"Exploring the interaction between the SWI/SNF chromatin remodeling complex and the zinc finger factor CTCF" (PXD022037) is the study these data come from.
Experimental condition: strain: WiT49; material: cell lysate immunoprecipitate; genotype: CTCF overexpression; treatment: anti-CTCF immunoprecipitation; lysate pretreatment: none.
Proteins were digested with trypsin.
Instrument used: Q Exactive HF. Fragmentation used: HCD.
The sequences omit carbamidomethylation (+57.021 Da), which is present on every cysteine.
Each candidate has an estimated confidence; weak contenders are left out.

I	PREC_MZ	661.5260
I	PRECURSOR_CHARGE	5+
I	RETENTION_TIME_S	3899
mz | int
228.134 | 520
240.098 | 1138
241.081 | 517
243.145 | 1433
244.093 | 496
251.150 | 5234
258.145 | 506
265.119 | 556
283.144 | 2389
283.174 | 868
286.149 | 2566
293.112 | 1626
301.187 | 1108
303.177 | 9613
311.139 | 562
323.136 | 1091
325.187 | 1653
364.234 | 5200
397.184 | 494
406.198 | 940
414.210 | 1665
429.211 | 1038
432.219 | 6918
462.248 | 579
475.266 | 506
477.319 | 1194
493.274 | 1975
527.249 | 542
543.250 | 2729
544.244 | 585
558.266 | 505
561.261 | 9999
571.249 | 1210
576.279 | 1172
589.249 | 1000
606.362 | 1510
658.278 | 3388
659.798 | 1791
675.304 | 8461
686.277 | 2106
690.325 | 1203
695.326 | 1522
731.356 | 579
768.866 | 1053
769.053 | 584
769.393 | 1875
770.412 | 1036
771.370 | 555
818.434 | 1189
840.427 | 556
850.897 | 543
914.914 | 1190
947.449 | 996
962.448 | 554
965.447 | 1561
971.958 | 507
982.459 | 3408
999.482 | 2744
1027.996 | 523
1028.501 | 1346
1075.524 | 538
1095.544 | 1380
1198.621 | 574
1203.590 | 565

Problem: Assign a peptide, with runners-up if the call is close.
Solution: ADNKFNKEQQN(deam)AFYEILHLPNLNEEQR (prob. 85%); alternatively ADNKFNKEQQ(deam)NAFYEILHLPNLNEEQR (prob. 15%)

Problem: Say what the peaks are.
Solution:
internal NL	228.134
internal NK	243.145
internal QN(deam)	244.093
internal LH	251.150
internal KE	258.145
internal YE-CO	265.119
internal FY-CO	283.144
y2-NH3	286.149
internal YE	293.112
y2	303.177
internal FY	311.139
internal LPN	325.187
internal ILH	364.234
internal YEI	406.198
y3-H2O	414.210
b4	429.211
y3	432.219
internal HLPN	462.248
internal ILHL	477.319
internal EILH	493.274
y4-H2O	543.250
y4-NH3	544.244
b5-H2O	558.266
y4	561.261
b5	576.279
y5-NH3	658.278
b11++	659.798
y5	675.304
b6	690.325
b12++	695.326
b18+++	731.356
b13++	768.866
b19+++	769.053
y6-NH3	771.370
b15++	914.914
b8	947.449
b16-H2O++	962.448
y8-NH3	982.459
y8	999.482
b17++	1027.996
b9	1075.524
y9-NH3	1095.544
b10	1203.590

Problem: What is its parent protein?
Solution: Immunoglobulin G-binding protein A (spa, P38507, Staphylococcus aureus), residues 212 to 238.

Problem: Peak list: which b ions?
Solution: b4, b5, b6, b8, b9, b10, b11, b12, b13, b15, b17, b18 and b19.